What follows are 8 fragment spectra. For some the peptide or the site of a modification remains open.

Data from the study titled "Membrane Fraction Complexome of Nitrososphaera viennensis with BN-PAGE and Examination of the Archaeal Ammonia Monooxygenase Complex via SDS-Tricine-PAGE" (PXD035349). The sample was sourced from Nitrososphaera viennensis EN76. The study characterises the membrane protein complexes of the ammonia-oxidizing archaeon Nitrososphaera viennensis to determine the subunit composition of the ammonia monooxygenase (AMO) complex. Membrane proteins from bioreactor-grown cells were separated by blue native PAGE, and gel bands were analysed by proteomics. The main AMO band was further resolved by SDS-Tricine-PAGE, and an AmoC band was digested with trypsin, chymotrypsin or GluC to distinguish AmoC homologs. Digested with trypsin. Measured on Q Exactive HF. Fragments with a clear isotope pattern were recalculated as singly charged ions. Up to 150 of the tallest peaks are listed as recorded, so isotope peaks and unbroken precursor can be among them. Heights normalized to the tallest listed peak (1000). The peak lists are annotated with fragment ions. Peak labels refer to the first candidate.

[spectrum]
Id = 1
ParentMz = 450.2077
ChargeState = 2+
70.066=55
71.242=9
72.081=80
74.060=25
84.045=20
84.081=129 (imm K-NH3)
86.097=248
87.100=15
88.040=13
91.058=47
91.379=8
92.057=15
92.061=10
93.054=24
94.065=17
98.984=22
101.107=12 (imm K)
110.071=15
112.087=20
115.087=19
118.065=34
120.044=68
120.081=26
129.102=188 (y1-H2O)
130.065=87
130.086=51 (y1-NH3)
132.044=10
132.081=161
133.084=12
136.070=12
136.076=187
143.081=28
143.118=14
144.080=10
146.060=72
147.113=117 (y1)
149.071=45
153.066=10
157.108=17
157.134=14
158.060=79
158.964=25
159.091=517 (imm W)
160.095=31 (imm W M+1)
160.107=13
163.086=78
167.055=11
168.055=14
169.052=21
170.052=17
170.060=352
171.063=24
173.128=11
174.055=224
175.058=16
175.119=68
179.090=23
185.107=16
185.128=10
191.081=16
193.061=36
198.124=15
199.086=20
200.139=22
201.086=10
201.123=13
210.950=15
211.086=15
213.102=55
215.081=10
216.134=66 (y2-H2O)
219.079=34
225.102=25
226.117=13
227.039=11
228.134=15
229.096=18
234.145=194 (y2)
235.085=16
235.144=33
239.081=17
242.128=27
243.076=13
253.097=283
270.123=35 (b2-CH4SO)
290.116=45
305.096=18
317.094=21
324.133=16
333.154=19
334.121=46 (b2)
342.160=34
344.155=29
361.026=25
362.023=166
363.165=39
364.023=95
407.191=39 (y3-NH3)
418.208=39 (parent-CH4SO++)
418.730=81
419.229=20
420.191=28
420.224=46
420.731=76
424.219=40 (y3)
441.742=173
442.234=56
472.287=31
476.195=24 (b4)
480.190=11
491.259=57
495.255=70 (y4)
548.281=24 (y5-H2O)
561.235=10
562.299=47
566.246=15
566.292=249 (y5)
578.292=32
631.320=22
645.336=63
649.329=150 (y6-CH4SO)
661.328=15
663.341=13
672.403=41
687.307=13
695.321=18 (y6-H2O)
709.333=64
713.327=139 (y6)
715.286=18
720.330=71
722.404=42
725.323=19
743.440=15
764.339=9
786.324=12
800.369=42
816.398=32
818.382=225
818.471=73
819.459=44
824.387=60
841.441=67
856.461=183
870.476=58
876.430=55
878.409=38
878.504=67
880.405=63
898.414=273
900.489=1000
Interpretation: WM[Oxidation]AAW[Trp->Kynurenin]SK
Certainty: high

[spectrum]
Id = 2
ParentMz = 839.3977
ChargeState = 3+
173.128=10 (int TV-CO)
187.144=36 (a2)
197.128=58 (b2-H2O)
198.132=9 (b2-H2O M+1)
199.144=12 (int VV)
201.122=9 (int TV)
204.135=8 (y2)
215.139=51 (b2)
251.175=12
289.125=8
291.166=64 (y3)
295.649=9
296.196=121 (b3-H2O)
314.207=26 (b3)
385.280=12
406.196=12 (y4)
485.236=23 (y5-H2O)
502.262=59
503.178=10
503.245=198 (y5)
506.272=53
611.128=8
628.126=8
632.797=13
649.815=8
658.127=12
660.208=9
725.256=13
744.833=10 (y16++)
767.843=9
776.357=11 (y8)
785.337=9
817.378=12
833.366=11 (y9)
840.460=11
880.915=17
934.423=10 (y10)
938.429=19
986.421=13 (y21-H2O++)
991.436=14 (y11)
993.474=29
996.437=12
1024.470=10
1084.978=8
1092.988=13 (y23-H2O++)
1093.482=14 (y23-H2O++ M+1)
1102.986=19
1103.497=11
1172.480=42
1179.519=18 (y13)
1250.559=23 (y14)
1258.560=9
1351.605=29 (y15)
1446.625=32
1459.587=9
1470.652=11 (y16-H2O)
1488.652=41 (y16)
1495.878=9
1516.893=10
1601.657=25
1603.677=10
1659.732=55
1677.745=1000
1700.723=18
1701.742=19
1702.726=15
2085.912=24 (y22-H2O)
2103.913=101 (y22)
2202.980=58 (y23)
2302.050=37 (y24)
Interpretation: LTVVNDDSAIHTATSGTGASDPN[Deamidated]SGK
Certainty: very high

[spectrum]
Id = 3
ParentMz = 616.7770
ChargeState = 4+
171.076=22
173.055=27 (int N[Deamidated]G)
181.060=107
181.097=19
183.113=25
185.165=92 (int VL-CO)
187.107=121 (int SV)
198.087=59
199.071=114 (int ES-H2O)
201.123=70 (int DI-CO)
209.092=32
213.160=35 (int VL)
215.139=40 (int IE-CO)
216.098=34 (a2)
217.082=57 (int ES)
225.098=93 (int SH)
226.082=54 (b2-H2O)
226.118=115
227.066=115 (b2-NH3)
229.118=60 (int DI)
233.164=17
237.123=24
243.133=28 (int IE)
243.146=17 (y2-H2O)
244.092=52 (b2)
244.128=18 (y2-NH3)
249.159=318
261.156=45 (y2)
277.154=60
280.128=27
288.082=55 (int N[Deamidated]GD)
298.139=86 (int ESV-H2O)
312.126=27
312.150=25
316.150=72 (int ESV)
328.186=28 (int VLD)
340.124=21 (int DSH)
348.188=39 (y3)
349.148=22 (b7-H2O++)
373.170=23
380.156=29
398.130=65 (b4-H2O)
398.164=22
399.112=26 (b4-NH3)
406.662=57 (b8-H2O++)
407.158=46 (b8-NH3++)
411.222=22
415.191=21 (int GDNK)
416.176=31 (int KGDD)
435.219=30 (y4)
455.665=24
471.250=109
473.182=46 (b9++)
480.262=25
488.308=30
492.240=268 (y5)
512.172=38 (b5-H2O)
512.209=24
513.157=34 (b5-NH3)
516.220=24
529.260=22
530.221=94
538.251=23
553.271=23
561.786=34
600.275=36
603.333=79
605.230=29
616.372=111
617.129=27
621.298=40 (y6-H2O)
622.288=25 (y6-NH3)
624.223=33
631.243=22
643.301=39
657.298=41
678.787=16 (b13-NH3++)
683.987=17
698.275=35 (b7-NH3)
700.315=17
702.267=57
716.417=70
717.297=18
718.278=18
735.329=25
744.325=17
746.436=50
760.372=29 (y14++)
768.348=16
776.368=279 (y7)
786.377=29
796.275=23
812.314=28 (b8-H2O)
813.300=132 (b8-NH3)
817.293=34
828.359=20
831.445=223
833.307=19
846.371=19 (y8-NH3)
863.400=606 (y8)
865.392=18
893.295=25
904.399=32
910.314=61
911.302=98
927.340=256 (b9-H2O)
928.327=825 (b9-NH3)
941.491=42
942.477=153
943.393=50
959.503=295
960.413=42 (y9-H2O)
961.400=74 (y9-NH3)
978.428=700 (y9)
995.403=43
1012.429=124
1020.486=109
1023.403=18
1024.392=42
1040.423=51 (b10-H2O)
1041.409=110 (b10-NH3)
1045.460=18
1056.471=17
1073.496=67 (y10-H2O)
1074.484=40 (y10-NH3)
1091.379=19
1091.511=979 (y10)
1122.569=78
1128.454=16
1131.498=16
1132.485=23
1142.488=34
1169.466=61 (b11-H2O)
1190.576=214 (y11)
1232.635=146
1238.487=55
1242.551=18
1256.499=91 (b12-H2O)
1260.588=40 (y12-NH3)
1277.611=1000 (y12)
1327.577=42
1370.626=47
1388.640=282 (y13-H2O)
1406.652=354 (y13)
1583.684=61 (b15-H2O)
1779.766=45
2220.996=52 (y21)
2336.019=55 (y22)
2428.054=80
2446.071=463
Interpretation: QN[Deamidated]GDNKGDDIESVLDSHFGSSNK
Certainty: high

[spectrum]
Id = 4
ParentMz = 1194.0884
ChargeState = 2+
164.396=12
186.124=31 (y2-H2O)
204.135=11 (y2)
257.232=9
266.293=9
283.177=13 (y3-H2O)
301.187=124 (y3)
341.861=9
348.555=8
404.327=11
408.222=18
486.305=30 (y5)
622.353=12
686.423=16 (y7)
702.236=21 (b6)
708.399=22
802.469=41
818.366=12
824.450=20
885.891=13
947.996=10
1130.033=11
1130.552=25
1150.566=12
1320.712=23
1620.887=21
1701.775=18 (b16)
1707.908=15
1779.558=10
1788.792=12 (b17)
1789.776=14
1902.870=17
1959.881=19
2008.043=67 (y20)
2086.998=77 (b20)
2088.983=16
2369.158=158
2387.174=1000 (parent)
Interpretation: YTDNGESPAQTSTITISIGKPGK plus a sodium ion in place of a proton (+21.982 Da), site not determined
Certainty: low

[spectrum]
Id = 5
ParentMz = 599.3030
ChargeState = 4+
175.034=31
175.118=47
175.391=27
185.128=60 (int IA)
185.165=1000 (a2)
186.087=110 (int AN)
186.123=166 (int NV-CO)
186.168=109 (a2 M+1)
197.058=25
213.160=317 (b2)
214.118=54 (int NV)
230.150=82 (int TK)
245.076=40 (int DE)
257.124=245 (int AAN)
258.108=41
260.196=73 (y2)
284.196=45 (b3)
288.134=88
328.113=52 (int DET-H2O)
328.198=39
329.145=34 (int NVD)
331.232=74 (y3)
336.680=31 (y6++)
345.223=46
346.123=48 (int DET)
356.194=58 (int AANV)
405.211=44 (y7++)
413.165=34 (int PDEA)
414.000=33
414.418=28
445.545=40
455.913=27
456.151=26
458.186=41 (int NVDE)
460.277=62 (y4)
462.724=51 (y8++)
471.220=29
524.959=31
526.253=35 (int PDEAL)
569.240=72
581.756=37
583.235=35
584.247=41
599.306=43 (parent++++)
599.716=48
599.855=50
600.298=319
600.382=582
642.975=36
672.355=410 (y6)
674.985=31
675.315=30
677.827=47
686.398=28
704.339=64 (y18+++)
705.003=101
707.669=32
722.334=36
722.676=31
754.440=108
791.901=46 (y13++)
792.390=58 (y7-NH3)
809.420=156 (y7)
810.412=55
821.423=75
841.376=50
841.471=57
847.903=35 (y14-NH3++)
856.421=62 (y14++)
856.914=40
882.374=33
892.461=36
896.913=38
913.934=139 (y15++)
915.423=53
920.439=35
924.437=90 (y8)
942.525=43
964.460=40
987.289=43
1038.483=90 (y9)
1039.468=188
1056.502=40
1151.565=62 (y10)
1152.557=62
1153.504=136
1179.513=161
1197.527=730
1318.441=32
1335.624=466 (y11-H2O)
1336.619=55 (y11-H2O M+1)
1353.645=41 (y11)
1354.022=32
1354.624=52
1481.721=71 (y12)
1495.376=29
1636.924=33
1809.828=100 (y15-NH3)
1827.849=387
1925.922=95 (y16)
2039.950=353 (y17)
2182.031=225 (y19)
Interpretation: VIAANVDETKW[Oxidation]INDHPDEALK
Certainty: high

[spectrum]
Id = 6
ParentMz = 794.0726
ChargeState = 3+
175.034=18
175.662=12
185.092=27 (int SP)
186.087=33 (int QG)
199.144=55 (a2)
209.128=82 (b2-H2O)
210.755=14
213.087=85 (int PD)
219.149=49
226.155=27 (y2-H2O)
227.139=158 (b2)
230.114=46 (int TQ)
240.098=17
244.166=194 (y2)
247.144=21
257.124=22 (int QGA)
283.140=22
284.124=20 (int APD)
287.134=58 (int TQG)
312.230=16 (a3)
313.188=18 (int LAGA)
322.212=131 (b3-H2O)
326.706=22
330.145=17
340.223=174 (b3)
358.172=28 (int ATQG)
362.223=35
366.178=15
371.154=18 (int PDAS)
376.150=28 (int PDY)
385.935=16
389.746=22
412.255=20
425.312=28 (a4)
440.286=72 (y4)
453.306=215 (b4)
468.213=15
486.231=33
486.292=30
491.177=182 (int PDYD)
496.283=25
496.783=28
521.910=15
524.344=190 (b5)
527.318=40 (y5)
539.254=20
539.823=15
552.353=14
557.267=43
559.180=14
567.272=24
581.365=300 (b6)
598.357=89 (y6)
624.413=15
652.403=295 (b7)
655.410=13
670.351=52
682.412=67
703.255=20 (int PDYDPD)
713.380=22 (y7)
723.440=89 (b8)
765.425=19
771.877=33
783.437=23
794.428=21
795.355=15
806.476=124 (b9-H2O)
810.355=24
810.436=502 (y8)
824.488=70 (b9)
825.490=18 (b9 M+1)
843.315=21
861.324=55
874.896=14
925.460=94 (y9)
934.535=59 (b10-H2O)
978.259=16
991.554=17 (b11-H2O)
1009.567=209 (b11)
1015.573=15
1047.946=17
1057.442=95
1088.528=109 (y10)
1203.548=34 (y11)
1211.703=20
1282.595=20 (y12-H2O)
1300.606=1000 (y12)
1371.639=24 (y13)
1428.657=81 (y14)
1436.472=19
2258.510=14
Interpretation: [Delta:H(2)C(2)]-ISILAGAATQGAPDYDPDASPVPK
Certainty: high

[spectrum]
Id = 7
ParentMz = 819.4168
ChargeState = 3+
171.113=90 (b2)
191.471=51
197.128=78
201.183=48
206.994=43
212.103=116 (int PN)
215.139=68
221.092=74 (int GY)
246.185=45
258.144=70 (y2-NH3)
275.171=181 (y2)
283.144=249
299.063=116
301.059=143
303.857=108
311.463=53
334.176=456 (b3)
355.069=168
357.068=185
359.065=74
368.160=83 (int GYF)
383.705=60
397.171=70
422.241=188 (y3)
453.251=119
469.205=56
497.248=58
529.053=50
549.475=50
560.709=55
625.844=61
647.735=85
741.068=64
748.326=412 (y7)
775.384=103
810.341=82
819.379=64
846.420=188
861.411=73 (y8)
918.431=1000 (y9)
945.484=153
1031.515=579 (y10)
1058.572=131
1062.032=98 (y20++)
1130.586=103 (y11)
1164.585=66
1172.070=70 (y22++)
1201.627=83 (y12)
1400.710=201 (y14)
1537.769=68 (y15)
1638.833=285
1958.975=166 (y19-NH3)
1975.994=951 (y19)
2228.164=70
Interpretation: IGYFPNINHAQAVIGLGN[Ammonia-loss]GDFQK
Certainty: moderate

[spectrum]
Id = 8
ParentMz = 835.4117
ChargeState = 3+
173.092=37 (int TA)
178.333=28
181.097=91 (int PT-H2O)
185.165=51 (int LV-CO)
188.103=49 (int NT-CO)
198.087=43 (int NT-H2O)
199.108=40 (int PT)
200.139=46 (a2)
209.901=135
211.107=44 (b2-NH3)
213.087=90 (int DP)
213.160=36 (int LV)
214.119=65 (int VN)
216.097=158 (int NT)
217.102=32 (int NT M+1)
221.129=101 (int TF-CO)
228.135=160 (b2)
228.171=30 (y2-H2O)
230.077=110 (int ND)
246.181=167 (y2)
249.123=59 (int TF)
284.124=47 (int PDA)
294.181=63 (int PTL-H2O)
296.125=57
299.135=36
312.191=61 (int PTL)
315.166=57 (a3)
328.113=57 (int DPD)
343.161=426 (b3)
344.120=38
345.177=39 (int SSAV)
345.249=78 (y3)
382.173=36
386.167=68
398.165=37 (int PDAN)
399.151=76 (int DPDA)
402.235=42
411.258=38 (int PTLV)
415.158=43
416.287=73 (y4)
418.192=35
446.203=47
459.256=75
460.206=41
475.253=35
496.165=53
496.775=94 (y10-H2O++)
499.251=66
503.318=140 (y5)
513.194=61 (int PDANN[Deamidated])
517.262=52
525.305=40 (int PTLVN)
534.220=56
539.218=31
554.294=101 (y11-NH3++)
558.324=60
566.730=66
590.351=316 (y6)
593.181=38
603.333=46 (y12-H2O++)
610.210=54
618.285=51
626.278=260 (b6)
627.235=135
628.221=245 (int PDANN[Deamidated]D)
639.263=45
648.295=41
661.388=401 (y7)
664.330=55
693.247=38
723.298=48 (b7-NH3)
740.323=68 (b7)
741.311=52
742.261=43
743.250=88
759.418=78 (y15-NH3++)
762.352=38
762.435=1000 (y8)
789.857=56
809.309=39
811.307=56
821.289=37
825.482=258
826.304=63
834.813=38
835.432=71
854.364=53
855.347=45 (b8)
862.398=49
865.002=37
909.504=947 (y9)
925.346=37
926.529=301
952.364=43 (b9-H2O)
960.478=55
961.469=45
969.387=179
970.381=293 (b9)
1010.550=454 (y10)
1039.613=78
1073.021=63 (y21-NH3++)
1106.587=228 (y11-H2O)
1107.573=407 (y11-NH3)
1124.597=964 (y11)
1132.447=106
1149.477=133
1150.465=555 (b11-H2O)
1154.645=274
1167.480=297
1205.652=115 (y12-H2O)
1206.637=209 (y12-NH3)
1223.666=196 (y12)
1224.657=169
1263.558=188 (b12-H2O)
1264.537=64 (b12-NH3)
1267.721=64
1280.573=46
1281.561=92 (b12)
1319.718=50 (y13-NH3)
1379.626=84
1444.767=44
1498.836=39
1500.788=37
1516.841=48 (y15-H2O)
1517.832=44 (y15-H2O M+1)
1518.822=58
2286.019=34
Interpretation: INDPDANN[Deamidated]DPTLVNTFTASSAVVK
Certainty: low
Other candidates: INDPDAN[Deamidated]NDPTLVNTFTASSAVVK - very low; INDPDANNDPTLVNTFTASSAVVK picked at isotope +1 - very low